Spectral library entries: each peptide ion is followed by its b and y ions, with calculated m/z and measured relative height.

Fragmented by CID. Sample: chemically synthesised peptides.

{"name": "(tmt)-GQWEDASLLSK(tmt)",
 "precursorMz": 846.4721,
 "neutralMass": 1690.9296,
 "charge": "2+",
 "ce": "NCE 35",
 "ions": [[730.3721,999,"b4"],[463.3078,969,"y2"],[576.3918,699,"y3"],[1229.6364,649,"b9"],[962.5720,639,"y7"],[415.2502,569,"b2"],[776.5079,539,"y5"],[376.2757,450,"y1"],[1116.5522,450,"b8"],[689.4759,430,"y4"],[1003.4683,420,"b7"],[1091.6146,410,"y8"],[1277.6938,410,"y9"],[916.4362,400,"b6"],[601.3296,390,"b3"],[1316.6685,230,"b10"],[287.1917,150,"b1"],[847.5450,70,"y6"],[1405.7524,60,"y10"],[703.3799,40,"y10²⁺"],[388.7576,20,"y5²⁺"]]}

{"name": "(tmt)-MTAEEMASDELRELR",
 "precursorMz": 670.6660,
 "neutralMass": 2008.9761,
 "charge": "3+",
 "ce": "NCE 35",
 "ions": [[861.8975,999,"b13²⁺"],[288.2030,330,"y2"],[791.3807,280,"b5"],[408.2403,210,"y6²⁺"],[918.4395,210,"b14²⁺"],[797.3762,190,"b12²⁺"],[610.3086,140,"y10²⁺"],[343.7190,130,"y5²⁺"],[825.3936,130,"y14²⁺"],[1195.5172,100,"b9"],[662.3381,80,"b4"],[922.4211,80,"b6"],[533.2955,50,"b3"],[361.2107,40,"b1"],[417.2456,40,"y3"],[462.2584,40,"b2"],[993.4583,40,"b7"],[1324.5598,40,"b10"],[774.8698,30,"y13²⁺"],[815.4734,30,"y6"],[509.2698,20,"y8²⁺"],[465.7538,10,"y7²⁺"],[544.7884,10,"y9²⁺"],[686.4308,10,"y5"],[739.3512,10,"y12²⁺"],[930.5003,10,"y7"],[1080.4904,10,"b8"]]}

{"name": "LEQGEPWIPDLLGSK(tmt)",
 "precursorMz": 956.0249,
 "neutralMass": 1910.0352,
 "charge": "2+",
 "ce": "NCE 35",
 "ions": [[1354.7932,999,"y10"],[746.4974,450,"y5"],[520.3292,260,"y3"],[557.2566,260,"b5"],[376.2757,190,"y1"],[677.9003,190,"y10²⁺"],[1071.6611,170,"y8"],[633.4133,130,"y4"],[834.9615,130,"y13²⁺"],[840.3887,130,"b7"],[958.5771,90,"y7"],[1391.7206,80,"b12"],[1535.7740,70,"b14"],[463.3078,60,"y2"],[861.5243,50,"y6"],[742.4215,40,"y11²⁺"],[899.4828,40,"y14²⁺"],[1257.7405,40,"y9"],[1278.6365,40,"b11"],[371.1925,30,"b3"],[654.3093,30,"b6"],[770.9323,30,"y12²⁺"],[1165.5524,30,"b10"],[428.2140,20,"b4"],[629.3738,20,"y9²⁺"],[1050.5255,20,"b9"],[1448.7421,20,"b13"],[1483.8358,20,"y11"],[1540.8573,20,"y12"]]}

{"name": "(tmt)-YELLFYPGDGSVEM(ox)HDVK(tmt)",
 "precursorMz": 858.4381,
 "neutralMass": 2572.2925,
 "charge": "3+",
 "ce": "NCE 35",
 "ions": [[1058.5760,999,"b6"],[758.3692,791,"y12²⁺"],[895.5127,583,"b5"],[727.4300,541,"y4"],[376.2757,500,"y1"],[475.3441,458,"y2"],[590.3711,416,"y3"],[748.4443,416,"b4"],[623.8186,375,"y9²⁺"],[839.9008,333,"y13²⁺"],[1049.9851,291,"b16²⁺"],[1099.5193,291,"b17²⁺"],[1327.6771,250,"b9"],[635.3602,166,"b3"],[522.2761,125,"b2"],[913.4351,125,"y14²⁺"],[992.4716,125,"b15²⁺"],[1003.5080,125,"y6"],[1026.5192,125,"y16²⁺"],[364.2186,83,"y4²⁺"],[437.7363,83,"y5²⁺"],[502.2576,83,"y6²⁺"],[681.3320,83,"y10²⁺"],[709.8428,83,"y11²⁺"],[874.4654,83,"y5"],[969.9771,83,"y15²⁺"],[551.7919,42,"y7²⁺"],[595.3079,42,"y8²⁺"],[1091.0404,42,"y17²⁺"],[1102.5764,42,"y7"],[1155.6288,42,"b7"],[1212.6503,42,"b8"],[1246.6299,42,"y9"],[1515.7311,42,"y12"]]}

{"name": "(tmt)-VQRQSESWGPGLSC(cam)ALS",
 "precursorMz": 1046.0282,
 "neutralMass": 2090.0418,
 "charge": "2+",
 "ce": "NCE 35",
 "ions": [[993.5069,999,"b16²⁺"],[936.9648,519,"b15²⁺"],[901.4463,390,"b14²⁺"],[1230.6428,330,"b8"],[1287.6643,310,"b9"],[777.9149,230,"b12²⁺"],[957.5315,220,"b6"],[804.3920,170,"y8"],[861.4135,160,"y9"],[821.4310,150,"b13²⁺"],[721.3729,90,"b11²⁺"],[1554.8226,70,"b12"],[828.4889,60,"b5"],[613.3983,40,"b3"],[644.3358,40,"b9²⁺"],[881.9125,40,"y16²⁺"],[741.4569,30,"b4"],[1134.5248,30,"y11"],[1441.7385,30,"b11"],[1641.8546,30,"b13"],[329.2386,20,"b1"],[457.2972,20,"b2"],[692.8622,20,"b10²⁺"],[707.3392,20,"y7"],[1634.7592,20,"y15"],[1762.8177,20,"y16"],[450.2017,10,"y4"],[537.2337,10,"y5"],[615.8251,10,"b8²⁺"],[650.3178,10,"y6"]]}

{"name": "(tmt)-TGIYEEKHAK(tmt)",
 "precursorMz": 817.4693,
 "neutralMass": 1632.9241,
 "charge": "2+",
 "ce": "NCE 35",
 "ions": [[629.8351,999,"b9²⁺"],[376.2757,829,"y1"],[501.3234,649,"b3"],[1133.6152,519,"y7"],[388.2393,460,"b2"],[1258.6630,460,"b9"],[1246.6993,390,"y8"],[331.2179,40,"b1"],[664.3867,40,"b4"]]}

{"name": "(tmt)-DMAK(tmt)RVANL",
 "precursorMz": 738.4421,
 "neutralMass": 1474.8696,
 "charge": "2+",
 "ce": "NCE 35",
 "ions": [[566.3471,999,"y8²⁺"],[672.8947,679,"b8²⁺"],[615.8733,120,"b7²⁺"],[530.8205,100,"b5²⁺"],[1131.6870,80,"y8"],[345.1971,70,"b1"],[572.3515,40,"y5"],[476.2376,30,"b2"],[500.8269,30,"y7²⁺"],[580.3547,30,"b6²⁺"],[1000.6465,30,"y7"],[452.7700,20,"b4²⁺"],[904.5327,20,"b4"],[929.6094,20,"y6"],[547.2748,10,"b3"]]}

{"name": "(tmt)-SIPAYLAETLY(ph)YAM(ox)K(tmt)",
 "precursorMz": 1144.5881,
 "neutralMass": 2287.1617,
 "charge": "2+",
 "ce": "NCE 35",
 "ions": [[1113.5253,999,"y6"],[1074.6033,609,"b8"],[874.5236,589,"b6"],[1858.8900,579,"y13"],[430.2863,559,"b2"],[1214.5730,410,"y7"],[945.5607,400,"b7"],[376.2757,370,"y1"],[1000.4412,370,"y5"],[761.4395,360,"b5"],[1414.6527,300,"y9"],[1527.7367,250,"y10"],[598.3762,180,"b4"],[1175.6510,180,"b9"],[1288.7350,170,"b10"],[1912.9005,160,"b14"],[757.4116,150,"y4"],[929.9486,140,"y13²⁺"],[672.3114,130,"y8²⁺"],[1531.7646,120,"b11"],[594.3483,110,"y3"],[845.9037,110,"y11²⁺"],[986.4907,100,"y14²⁺"],[1690.8000,100,"y11"],[1761.8372,100,"y12"],[523.3112,90,"y2"],[764.3720,80,"y10²⁺"],[1343.6156,80,"y8"],[1694.8280,80,"b12"],[881.4222,70,"y12²⁺"],[1765.8651,60,"b13"],[707.8300,40,"y9²⁺"],[1971.9740,40,"y14"],[607.7901,30,"y7²⁺"],[527.3391,20,"b3"]]}

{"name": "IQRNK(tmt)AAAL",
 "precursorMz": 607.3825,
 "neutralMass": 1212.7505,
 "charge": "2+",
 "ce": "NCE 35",
 "ions": [[550.8405,999,"y8²⁺"],[541.8352,839,"b8²⁺"],[506.3167,480,"b7²⁺"],[470.7981,180,"b6²⁺"],[816.5141,180,"y6"],[435.2796,110,"b5²⁺"],[512.2939,110,"b4"],[702.4711,110,"y5"],[486.8112,100,"y7²⁺"],[398.2510,90,"b3"],[242.1499,40,"b2"],[940.5890,20,"b6"],[972.6152,20,"y7"],[1011.6261,20,"b7"],[203.1390,10,"y2"],[345.2133,10,"y4"]]}

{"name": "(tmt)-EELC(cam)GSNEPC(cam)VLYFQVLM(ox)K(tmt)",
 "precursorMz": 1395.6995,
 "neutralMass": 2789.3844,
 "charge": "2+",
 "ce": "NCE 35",
 "ions": [[1148.5092,999,"b8"],[1642.8898,500,"y11"],[1617.7450,300,"b12"],[1019.4666,250,"b7"],[1173.6539,250,"y7"],[1286.7380,200,"y8"],[1504.6609,200,"b11"],[488.2554,150,"b2"],[601.3395,150,"b3"],[761.3701,150,"b4"],[905.4236,150,"b6"],[1010.5906,150,"y6"],[1780.8083,150,"b13"],[1405.5925,100,"b10"],[1927.8767,100,"b14"],[636.3952,50,"y3"],[735.4636,50,"y4"],[818.3916,50,"b5"],[863.5222,50,"y5"],[1771.9324,50,"y12"],[1885.9753,50,"y13"]]}

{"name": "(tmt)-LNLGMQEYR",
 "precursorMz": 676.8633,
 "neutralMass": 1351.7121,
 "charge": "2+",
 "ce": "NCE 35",
 "ions": [[1015.5444,999,"b7"],[338.1823,749,"y2"],[1010.4724,280,"y8"],[886.5018,170,"b6"],[627.4027,160,"b4"],[783.3454,160,"y6"],[457.2972,150,"b2"],[1178.6077,150,"b8"],[343.2543,140,"b1"],[758.4432,140,"b5"],[570.3813,130,"b3"],[896.4294,90,"y7"],[726.3239,40,"y5"],[595.2834,30,"y4"],[467.2249,20,"y3"],[448.7184,10,"y7²⁺"]]}

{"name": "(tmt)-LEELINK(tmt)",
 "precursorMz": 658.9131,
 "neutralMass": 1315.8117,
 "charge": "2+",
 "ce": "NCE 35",
 "ions": [[601.3395,999,"b3"],[490.3187,979,"y2"],[827.5076,839,"b5"],[603.4027,809,"y3"],[974.5720,779,"y6"],[472.2969,759,"b2"],[716.4868,759,"y4"],[845.5294,759,"y5"],[714.4235,739,"b4"],[376.2757,450,"y1"],[343.2543,420,"b1"],[941.5505,320,"b6"],[487.7896,20,"y6²⁺"]]}

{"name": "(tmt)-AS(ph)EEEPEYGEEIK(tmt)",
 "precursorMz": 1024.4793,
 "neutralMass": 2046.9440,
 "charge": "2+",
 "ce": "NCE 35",
 "ions": [[1193.6251,999,"y8"],[855.3334,529,"b5"],[967.5298,230,"y6"],[1322.6677,180,"y9"],[804.4664,170,"y5"],[376.2757,140,"y1"],[726.2909,130,"b4"],[1451.7103,120,"y10"],[489.3598,110,"y2"],[1580.7529,100,"y11"],[618.4024,90,"y3"],[1081.4288,60,"b7"],[1244.4922,50,"b8"],[1672.6829,50,"b12"],[597.2483,40,"b3"],[1430.5562,40,"b10"],[1559.5988,40,"b11"],[301.2073,30,"b1"],[747.4450,30,"y4"],[468.2057,20,"b2"],[952.3862,20,"b6"],[1096.5724,20,"y7"],[1301.5135,10,"b9"]]}